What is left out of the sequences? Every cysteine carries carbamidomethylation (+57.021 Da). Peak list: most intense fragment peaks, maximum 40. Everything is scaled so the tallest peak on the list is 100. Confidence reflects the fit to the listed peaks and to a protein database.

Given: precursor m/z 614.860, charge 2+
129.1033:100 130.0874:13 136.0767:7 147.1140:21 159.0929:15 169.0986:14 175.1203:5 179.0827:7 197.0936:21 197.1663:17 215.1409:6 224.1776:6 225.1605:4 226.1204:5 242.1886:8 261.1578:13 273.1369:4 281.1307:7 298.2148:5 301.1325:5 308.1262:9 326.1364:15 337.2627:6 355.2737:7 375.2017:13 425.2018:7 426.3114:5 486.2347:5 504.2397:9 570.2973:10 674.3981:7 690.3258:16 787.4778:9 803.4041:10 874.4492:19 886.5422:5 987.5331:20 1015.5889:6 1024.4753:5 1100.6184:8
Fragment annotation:
mz,ion
147.1140,y1 +K
261.1578,y2 +N
375.2017,y3 +N
690.3258,y5 +WE
803.4041,y6 +L
874.4492,y7 +A
987.5331,y8 +I
1100.6184,y9 +L
242.1886,b2 +KL
355.2737,b3 +I
426.3114,b4 +A
129.1033,y1-H2O
130.0874,y1-NH3
486.2347,y4-H2O
224.1776,b2-H2O
225.1605,b2-NH3
337.2627,b3-H2O
298.2148,internal-LIA
159.0929,W immonium
Sequences that fit:
  KLIALWENNK, probability 99%
Modifications: none | Chemical formula: C57H93N15O15 | Monoisotopic mass: 1227.6976 Da | Bonds covered: 8 of 9 | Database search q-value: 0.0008

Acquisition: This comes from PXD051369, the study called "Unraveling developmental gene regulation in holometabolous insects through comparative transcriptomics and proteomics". Sample: Bombyx mori. Recorded for this sample: material: whole animal; time: egg, freshly laid (white); stage: egg. The protease here was trypsin. Data were collected with HCD fragmentation on Orbitrap Exploris 480.